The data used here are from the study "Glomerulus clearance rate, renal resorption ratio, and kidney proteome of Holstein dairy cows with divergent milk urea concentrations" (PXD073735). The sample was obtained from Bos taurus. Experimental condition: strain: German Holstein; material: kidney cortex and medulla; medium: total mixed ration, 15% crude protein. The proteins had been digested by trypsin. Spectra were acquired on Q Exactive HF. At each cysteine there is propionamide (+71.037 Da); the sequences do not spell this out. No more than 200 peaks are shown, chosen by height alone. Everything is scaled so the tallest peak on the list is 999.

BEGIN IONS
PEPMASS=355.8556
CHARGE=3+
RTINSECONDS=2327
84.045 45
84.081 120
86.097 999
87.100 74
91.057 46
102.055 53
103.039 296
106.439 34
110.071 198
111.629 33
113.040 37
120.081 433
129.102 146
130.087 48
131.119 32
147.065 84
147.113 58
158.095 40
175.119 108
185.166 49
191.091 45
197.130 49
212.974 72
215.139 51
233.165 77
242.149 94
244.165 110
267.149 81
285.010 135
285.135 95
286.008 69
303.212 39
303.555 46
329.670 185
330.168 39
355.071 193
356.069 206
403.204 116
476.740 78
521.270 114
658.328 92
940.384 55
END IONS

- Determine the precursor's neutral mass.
  1064.545 Da [(m/z − 1.00728) × 3].

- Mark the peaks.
  147.113 → y1
244.165 → y2
521.270 → y4
658.328 → y5
329.670 → y5++
403.204 → y6++
476.740 → y7++
129.102 → y1-H2O
130.087 → y1-NH3
233.165 → a2
285.135 → int FH
84.081 → imm(K-NH3)
86.097 → imm(L/I)
110.071 → imm(H)
120.081 → imm(F)
87.100 → imm(L/I) isotope
330.168 → y5++ isotope

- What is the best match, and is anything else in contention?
  #1 LFFHYNPK - 0.99